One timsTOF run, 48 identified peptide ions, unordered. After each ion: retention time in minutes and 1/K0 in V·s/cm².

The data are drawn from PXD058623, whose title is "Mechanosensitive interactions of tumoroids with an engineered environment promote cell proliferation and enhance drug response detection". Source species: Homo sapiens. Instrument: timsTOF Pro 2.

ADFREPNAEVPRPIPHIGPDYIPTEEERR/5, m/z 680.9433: 26.8 min, 1/K0 0.952
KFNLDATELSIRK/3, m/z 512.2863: 23.7 min, 1/K0 0.790
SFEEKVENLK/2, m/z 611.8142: 16.4 min, 1/K0 0.909
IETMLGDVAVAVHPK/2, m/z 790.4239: 31.3 min, 1/K0 1.100
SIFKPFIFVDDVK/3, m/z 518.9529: 37.5 min, 1/K0 0.829
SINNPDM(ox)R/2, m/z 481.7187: 6.7 min, 1/K0 0.784
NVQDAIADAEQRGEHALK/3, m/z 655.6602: 27.3 min, 1/K0 0.862
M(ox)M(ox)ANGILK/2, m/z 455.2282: 11.8 min, 1/K0 0.796
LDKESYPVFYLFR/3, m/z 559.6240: 38.9 min, 1/K0 0.789
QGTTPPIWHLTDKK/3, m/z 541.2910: 21.0 min, 1/K0 0.808
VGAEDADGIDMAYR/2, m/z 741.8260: 22.8 min, 1/K0 0.963
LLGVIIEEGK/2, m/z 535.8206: 30.6 min, 1/K0 0.852
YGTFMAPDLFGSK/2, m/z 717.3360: 36.6 min, 1/K0 0.965
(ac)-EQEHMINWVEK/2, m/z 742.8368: 14.6 min, 1/K0 0.984
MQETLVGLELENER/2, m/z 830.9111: 32.6 min, 1/K0 1.041
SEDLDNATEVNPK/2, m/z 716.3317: 13.6 min, 1/K0 0.944
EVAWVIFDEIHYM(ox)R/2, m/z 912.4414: 38.3 min, 1/K0 1.144
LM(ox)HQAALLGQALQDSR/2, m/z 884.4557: 24.4 min, 1/K0 1.073
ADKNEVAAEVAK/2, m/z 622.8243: 9.1 min, 1/K0 0.886
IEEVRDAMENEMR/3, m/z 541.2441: 18.6 min, 1/K0 0.773
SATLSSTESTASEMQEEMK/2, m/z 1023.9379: 23.9 min, 1/K0 1.126
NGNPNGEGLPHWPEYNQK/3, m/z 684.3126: 23.3 min, 1/K0 0.838
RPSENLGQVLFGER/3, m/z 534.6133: 30.3 min, 1/K0 0.755
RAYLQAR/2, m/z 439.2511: 7.8 min, 1/K0 0.769
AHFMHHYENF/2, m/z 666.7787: 14.8 min, 1/K0 0.919
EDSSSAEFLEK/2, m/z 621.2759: 17.9 min, 1/K0 0.875
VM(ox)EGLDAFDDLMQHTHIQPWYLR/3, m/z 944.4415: 41.0 min, 1/K0 1.067
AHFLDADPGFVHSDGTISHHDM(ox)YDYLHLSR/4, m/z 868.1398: 29.1 min, 1/K0 1.028
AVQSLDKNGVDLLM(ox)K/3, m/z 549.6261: 22.8 min, 1/K0 0.815
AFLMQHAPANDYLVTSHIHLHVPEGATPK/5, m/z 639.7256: 30.8 min, 1/K0 0.925
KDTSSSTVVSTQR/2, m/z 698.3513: 6.7 min, 1/K0 0.932
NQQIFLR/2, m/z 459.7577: 20.0 min, 1/K0 0.784
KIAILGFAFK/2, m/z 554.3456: 35.7 min, 1/K0 0.854
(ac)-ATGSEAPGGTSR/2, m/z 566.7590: 15.0 min, 1/K0 0.862
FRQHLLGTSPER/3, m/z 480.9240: 12.3 min, 1/K0 0.765
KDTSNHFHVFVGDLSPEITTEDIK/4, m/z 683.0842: 31.3 min, 1/K0 0.923
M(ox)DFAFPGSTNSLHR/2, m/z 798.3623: 24.5 min, 1/K0 1.012
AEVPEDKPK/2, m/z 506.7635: 6.1 min, 1/K0 0.818
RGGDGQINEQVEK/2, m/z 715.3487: 7.6 min, 1/K0 0.934
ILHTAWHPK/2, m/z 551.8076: 11.3 min, 1/K0 0.853
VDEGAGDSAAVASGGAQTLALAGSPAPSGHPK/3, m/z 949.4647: 24.2 min, 1/K0 1.092
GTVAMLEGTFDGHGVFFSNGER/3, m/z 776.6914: 36.0 min, 1/K0 1.007
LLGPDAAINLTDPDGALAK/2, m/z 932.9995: 35.6 min, 1/K0 1.155
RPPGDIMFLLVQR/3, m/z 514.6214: 37.6 min, 1/K0 0.785
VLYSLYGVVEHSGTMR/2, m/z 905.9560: 32.0 min, 1/K0 1.162
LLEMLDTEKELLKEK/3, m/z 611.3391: 31.7 min, 1/K0 0.875
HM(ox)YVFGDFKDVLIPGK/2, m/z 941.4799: 33.7 min, 1/K0 1.154
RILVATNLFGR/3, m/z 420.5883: 29.8 min, 1/K0 0.774